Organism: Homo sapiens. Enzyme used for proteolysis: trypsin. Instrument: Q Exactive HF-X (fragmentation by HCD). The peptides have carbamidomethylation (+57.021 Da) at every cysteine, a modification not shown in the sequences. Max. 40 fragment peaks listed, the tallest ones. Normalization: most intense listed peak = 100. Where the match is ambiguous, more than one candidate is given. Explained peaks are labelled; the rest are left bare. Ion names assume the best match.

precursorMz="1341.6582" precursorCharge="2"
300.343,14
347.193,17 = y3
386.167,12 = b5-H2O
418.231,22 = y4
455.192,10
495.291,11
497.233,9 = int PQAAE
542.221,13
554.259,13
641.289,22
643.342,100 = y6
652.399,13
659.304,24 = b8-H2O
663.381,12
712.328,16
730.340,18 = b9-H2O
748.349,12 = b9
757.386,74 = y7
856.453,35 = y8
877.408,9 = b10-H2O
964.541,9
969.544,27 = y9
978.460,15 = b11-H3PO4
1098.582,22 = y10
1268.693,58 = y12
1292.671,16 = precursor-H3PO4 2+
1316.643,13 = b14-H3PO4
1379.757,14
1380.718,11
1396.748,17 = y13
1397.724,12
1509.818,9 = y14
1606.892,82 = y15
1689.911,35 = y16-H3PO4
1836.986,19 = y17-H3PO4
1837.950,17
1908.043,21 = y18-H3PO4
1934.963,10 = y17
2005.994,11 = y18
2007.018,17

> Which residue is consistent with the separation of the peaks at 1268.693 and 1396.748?
The separation is 128.055, consistent with glutamine (Q) at residue mass 128.059.

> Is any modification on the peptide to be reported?
Reportable modification: yes; phosphorylation on T11.

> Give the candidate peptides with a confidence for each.
SSGTASSVAFT[Phospho]PLQGLEIVNPQAAEK (prob. 99%)

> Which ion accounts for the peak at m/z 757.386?
mz=757.386; ion=y7; description=the last 7 residues (NPQAAEK), charge 1+

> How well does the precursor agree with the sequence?
Error +2.6 ppm vs. calculated m/z 1341.6547.

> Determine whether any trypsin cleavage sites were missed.
None.

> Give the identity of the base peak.
Ion: y6. m/z: 643.342. Corresponds to the last 6 residues (PQAAEK), charge 1+.